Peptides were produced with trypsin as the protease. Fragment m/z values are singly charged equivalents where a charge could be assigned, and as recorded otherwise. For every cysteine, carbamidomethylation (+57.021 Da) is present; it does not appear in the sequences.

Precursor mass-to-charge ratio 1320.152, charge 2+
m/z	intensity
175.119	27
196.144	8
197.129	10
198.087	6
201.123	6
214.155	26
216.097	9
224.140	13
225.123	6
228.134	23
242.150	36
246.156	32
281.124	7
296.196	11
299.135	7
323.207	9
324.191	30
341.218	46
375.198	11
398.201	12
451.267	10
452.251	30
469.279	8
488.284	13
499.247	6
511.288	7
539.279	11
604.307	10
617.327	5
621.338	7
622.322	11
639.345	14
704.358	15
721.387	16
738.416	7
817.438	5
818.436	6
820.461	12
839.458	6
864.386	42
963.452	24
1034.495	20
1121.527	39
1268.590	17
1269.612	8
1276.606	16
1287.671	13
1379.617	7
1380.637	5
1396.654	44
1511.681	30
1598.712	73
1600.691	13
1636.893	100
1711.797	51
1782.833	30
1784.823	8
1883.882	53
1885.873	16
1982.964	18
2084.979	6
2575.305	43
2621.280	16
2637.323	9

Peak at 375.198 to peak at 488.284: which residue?
It works out to 113.086, which fits leucine or isoleucine (L/I) (residue mass 113.084).

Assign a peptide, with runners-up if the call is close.
QLVQSTVTALSDQFSAVCSELEAR
Confidence: confident
Also possible: none in contention

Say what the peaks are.
175.119 is y1, 246.156 is y2, 375.198 is y3, 488.284 is y4, 617.327 is y5, 704.358 is y6, 864.386 is y7, 963.452 is y8, 1034.495 is y9, 1121.527 is y10, 1268.590 is y11, 1396.654 is y12, 1511.681 is y13, 1598.712 is y14, 1711.797 is y15, 1782.833 is y16, 1883.882 is y17, 1982.964 is y18, 242.150 is b2, 341.218 is b3, 469.279 is b4, 1379.617 is y12-NH3, 224.140 is b2-H2O, 225.123 is b2-NH3, 323.207 is b3-H2O, 324.191 is b3-NH3, 451.267 is b4-H2O, 452.251 is b4-NH3, 539.279 is b5-NH3, 639.345 is b6-H2O, 738.416 is b7-H2O, 839.458 is b8-H2O, 214.155 is a2, 198.087 is internal-QS-H2O, 201.123 is internal-TV, 216.097 is internal-QS, 228.134 is internal-VQ

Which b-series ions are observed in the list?
b2, b3 and b4.

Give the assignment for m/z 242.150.
The signal at m/z 242.150 corresponds to b2, namely the first 2 residues (QL), charge 1+.

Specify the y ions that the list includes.
y1, y2, y3, y4, y5, y6, y7, y8, y9, y10, y11, y12, y13, y14, y15, y16, y17 and y18.